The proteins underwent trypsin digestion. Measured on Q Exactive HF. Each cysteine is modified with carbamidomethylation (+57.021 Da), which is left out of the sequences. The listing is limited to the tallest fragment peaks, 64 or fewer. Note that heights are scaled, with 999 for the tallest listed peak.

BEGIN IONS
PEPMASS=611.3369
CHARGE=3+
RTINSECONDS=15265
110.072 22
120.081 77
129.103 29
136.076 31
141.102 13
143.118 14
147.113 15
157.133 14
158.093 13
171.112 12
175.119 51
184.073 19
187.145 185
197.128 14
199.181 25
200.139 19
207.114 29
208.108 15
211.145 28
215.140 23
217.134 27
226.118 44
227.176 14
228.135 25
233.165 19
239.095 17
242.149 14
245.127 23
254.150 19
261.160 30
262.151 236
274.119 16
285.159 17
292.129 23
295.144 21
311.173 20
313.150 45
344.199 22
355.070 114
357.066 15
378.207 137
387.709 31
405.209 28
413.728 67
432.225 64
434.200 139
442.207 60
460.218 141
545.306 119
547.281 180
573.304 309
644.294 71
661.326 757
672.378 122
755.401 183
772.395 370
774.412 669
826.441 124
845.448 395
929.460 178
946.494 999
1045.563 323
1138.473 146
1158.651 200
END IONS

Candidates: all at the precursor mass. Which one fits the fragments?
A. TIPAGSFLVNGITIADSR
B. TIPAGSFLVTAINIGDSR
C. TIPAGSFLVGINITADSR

Candidate B, TIPAGSFLVTAINIGDSR. Counting the matched b and y ions gives 6 for A, 12 for B and 6 for C.

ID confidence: high
Explained peaks: imm F 120.081, int(IG-CO) 143.118, y1-NH3 158.093, int(IG) 171.112, y1 175.119, a2 187.145, b2-H2O 197.128, int(IN-CO) 200.139, int(IP) 211.145, b2 215.140, int(PAG) 226.118, int(IN) 228.135, int(FL-CO) 233.165, y2-NH3 245.127, int(FL) 261.160, y2 262.151, int(GSF-H2O) 274.119, int(GSF) 292.129, int(PAGS) 313.150, y7(2+) 387.709, y4 434.200, int(PAGSF) 460.218, y5 547.281, int(PAGSFL) 573.304, y6-NH3 644.294, y6 661.326, y7 774.412, y8 845.448, y9-NH3 929.460, y9 946.494, y10 1045.563, y11 1158.651